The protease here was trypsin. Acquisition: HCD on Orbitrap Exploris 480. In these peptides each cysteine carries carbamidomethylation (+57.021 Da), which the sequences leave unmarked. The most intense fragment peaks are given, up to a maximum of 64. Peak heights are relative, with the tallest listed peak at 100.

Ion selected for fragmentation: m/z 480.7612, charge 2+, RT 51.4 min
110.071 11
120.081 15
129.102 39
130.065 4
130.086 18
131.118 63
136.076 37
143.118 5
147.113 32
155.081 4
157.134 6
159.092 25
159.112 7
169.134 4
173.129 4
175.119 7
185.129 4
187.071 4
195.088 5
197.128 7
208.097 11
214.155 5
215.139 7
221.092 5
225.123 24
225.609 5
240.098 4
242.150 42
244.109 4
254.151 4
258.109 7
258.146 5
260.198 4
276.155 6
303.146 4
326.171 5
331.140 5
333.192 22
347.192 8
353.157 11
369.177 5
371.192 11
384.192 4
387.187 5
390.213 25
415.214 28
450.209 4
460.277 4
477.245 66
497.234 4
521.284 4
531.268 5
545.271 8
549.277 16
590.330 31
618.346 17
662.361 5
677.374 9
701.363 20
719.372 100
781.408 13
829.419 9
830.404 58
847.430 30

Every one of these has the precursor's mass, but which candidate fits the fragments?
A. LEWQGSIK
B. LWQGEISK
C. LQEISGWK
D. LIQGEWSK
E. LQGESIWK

Option C: LQEISGWK.

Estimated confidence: 0.99
Peak labels: 147.113 (y(1) +K), 333.192 (y(2) +W), 390.213 (y(3) +G), 477.245 (y(4) +S), 590.330 (y(5) +I), 719.372 (y(6) +E), 847.430 (y(7) +Q), 242.150 (b(2) +LQ), 371.192 (b(3) +E), 129.102 (y(1)-H2O), 130.086 (y(1)-NH3), 701.363 (y(6)-H2O), 829.419 (y(7)-H2O), 830.404 (y(7)-NH3), 415.214 (y(7)-H2O++), 225.123 (b(2)-NH3), 214.155 (a(2)), 240.098 (internal QE-H2O), 244.109 (internal GW), 258.109 (internal QE), 258.146 (internal ISG), 331.140 (internal SGW), 387.187 (internal EISG), 159.092 (imm W)